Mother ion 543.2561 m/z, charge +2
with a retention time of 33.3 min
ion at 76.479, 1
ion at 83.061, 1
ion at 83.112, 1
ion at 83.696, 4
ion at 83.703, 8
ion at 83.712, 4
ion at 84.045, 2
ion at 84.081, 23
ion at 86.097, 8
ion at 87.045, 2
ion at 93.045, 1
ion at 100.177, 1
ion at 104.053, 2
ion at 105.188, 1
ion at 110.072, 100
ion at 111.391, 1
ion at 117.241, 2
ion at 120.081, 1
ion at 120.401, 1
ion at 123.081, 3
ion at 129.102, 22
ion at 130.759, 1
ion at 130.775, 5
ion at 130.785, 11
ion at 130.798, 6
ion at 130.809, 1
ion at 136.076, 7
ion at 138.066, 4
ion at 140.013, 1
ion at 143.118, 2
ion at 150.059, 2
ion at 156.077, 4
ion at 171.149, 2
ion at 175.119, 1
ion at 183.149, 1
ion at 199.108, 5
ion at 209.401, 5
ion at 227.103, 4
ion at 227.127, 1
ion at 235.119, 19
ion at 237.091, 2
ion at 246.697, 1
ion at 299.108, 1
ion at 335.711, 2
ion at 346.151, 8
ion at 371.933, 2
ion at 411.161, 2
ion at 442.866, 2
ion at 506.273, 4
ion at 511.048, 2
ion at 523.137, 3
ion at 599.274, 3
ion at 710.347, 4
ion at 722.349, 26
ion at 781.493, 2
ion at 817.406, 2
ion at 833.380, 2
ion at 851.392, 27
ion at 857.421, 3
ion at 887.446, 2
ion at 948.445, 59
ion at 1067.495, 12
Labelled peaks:
150.059 y1 +M
237.091 y2 +S
506.273 y4 +RI
722.349 y6 +SE
851.392 y7 +E
948.445 y8 +P
235.119 b2 +HP
833.380 y7-18
346.151 b3-18
199.108 internal PE-28
227.103 internal PE
599.274 internal PESER
84.045 imm(E-18)
86.097 imm(L/I)
104.053 imm(M)
110.072 imm(H)
Candidate peptides:
1) HPESERISM (secure, 99%)
Modifications: none
Molecular formula: C44H72N14O16S
Theoretical neutral mass: 1084.4971 Da
Error: +0.5 ppm
Matched intensity: 62%
Backbone bonds with an ion: 6 of 8
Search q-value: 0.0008
Protein's organism: Homo sapiens

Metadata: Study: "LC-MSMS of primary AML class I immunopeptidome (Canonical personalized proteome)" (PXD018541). Origin (species): Homo sapiens. Recorded for this sample: material: leukemic blasts; clinical group: acute myeloid leukemia; extract: MHC class I peptides. Digestion enzyme: none used. Measured on Q Exactive HF.